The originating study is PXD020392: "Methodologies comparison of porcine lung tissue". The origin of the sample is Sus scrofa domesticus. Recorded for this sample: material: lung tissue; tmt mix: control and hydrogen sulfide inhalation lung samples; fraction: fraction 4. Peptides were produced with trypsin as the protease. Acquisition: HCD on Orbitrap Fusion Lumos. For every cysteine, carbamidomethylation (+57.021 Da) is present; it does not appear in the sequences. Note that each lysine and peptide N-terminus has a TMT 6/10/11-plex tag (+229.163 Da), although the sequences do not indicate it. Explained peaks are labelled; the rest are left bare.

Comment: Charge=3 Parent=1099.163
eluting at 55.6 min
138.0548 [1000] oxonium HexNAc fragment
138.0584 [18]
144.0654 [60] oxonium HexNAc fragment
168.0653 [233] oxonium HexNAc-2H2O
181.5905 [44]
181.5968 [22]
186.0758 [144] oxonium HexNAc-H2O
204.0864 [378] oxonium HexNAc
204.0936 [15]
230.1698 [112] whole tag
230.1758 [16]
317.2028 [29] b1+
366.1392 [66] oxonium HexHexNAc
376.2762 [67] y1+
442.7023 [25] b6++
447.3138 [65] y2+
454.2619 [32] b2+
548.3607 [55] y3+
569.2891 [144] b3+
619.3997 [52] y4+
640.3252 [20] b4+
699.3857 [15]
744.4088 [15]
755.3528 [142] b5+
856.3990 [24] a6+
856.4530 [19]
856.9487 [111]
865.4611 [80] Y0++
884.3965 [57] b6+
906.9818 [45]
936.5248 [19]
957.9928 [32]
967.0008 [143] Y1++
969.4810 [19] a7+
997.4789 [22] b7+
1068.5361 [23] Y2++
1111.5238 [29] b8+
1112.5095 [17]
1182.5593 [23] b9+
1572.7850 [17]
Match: SHDADELNATAK plus an N-glycan near 1566 Da; its composition is open (90%)
Precursor neutral mass: 3294.467 Da